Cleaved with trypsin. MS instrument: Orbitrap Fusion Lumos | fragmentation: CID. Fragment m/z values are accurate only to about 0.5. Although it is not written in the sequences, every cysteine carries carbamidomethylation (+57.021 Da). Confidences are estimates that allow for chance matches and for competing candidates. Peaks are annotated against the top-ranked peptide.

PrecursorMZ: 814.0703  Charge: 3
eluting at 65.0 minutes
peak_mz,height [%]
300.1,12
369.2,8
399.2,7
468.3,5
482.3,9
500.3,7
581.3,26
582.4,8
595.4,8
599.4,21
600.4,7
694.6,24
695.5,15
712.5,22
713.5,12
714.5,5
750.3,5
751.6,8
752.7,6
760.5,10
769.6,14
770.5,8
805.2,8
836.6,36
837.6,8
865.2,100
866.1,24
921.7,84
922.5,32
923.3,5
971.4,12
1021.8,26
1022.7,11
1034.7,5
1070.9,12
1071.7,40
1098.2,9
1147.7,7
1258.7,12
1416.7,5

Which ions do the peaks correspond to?
y_15++ 836.6, y_16++ 865.2, y_17++ 921.7, y_18++ 971.4, y_19++ 1021.8, b_2 300.1, b_3 399.2, b_4 500.3, b_5 599.4, b_6 712.5, b_7 769.6, b_20++ 1098.2, y_13-H2O++ 750.3, b_4-H2O 482.3, b_5-H2O 581.3, b_6-H2O 694.6, b_7-H2O 751.6, b_11-H2O++ 595.4, y_20++ or b_10 1070.9, b_5-H2O isotope 582.4, b_5 isotope 600.4, b_6 isotope 713.5, b_7 isotope 770.5

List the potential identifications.
IWVTVLGPGFHPDYPDGDVEAR
Confidence: 99%